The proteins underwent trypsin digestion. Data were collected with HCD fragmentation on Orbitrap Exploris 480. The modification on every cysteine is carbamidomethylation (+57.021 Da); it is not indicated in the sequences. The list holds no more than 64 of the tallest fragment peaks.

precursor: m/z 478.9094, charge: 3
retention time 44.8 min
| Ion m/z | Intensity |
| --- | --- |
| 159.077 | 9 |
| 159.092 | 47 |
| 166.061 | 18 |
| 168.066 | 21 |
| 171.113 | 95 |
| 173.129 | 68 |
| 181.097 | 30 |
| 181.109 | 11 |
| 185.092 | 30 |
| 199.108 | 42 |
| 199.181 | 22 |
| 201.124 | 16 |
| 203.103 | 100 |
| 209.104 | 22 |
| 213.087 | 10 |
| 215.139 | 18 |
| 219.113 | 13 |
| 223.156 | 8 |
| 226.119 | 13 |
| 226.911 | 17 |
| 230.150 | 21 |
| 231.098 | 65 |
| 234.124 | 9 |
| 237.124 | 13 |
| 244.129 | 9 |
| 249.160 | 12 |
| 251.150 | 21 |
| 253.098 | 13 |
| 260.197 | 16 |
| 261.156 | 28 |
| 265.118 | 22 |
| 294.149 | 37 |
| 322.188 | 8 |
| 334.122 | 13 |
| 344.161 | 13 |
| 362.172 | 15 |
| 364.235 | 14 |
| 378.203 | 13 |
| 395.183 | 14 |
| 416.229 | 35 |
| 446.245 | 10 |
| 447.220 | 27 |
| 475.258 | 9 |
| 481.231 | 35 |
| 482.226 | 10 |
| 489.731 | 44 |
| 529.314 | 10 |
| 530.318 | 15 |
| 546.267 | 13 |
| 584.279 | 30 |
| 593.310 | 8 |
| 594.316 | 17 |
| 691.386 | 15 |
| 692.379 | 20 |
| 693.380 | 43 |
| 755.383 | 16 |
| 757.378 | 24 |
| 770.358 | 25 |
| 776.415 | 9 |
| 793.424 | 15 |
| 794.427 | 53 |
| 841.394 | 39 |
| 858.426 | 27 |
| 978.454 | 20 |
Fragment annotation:
y(2)+ +NK	261.156
y(4)+ +GE	447.220
y(5)+ +H	584.279
y(6)+ +W	770.358
y(7)+ +A	841.394
y(8)+ +H	978.454
y(8)++	489.731
y(9)++ +I	546.267
b(2)+ +TE	231.098
y(2)-NH3+	244.129
b(2)-H2O+	213.087
a(2)+	203.103
IHA internal	322.188
IIH internal	364.235
HAW internal	395.183
imm W	159.092
Best match: TEIIHAWHGENK
Reliability: confident, 99%
PTMs: none; Theoretical neutral mass: 1433.7052 Da; Share of listed intensity explained: 32%; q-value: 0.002; Measured neutral mass: 1433.706 Da; Termini: one end was not made by the enzyme